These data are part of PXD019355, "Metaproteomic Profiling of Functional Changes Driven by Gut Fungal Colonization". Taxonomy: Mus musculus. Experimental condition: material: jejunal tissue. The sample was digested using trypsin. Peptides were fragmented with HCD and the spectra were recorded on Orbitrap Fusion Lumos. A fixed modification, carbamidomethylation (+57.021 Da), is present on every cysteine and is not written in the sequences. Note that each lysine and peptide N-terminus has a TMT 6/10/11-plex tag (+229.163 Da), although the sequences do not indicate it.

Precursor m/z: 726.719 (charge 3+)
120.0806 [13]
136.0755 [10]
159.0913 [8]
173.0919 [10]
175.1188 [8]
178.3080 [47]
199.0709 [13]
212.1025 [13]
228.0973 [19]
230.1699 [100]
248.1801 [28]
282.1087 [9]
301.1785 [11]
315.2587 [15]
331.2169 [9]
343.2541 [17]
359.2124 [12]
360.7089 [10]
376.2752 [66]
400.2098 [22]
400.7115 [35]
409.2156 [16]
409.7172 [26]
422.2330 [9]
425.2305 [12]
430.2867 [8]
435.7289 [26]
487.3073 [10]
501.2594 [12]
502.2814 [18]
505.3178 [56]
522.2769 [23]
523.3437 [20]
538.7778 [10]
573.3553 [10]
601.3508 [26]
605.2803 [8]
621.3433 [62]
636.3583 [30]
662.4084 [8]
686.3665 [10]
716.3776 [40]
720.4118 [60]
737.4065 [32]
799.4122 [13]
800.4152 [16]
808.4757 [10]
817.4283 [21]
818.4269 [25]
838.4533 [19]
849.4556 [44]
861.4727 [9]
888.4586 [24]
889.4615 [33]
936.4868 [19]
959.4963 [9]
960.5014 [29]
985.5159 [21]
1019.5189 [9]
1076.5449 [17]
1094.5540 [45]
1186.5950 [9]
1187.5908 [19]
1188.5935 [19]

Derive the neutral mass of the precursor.
The m/z less the proton mass (1.00728), all multiplied by 3, is 2177.135 Da.

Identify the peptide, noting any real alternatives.
EYVVESTGVFTTMEK
Confidence: secure

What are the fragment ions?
[(230.1699, "whole tag"), (376.2752, "y(1)"), (621.3433, "b(3)"), (720.4118, "b(4)"), (505.3178, "y(2)"), (1094.5540, "b(8)"), (849.4556, "b(5)"), (737.4065, "y(4)"), (636.3583, "y(3)"), (522.2769, "b(2)"), (985.5159, "y(6)"), (936.4868, "b(6)"), (838.4533, "y(5)"), (1076.5449, "b(8)-H2O"), (120.0806, "imm(F)"), (359.2124, "b(1)"), (487.3073, "y(2)-H2O"), (136.0755, "imm(Y)"), (331.2169, "a(1)"), (1019.5189, "b(7)-H2O")]

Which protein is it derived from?
Glyceraldehyde-3-phosphate dehydrogenase (Gapdh, P16858), residues 91 to 105 (shared; other genes: 3).

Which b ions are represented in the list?
b1, b2, b3, b4, b5, b6 and b8.

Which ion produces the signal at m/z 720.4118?
The ion at m/z 720.4118 is b(4), corresponding to the first 4 residues (EYVV), charge 1+.

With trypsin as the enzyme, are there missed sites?
No site was missed.